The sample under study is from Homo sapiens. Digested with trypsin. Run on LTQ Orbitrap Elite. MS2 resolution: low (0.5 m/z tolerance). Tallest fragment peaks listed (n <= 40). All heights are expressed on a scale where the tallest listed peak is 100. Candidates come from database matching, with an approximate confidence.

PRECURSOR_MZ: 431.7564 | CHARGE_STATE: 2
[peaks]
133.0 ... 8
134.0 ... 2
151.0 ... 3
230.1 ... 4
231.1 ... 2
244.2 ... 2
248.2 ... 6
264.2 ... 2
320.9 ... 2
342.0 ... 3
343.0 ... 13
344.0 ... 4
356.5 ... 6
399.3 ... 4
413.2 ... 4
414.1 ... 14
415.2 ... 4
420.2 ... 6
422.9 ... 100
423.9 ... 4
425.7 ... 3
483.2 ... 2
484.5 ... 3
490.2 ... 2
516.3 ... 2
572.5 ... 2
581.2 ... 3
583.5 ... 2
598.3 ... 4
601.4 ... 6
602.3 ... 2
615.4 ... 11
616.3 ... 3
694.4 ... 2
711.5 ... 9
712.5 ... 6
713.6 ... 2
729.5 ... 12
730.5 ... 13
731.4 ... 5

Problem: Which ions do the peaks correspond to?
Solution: 151.0 -> y1 | 422.9 -> parent-H2O²⁺ | 615.4 -> y5 or b5 | 694.4 -> b6-H2O | 730.5 -> y6 | 731.4 -> y6 M+1

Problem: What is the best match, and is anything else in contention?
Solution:
  K[Label:2H(4)]DVHMPK[Label:2H(4)] | very high, 98%

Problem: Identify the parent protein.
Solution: Putative ribosomal protein eS10-like (RPS10P5, Q9NQ39), residues 25 to 31 (not unique: other genes encoding it, 1).

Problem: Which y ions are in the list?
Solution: y1 and y6.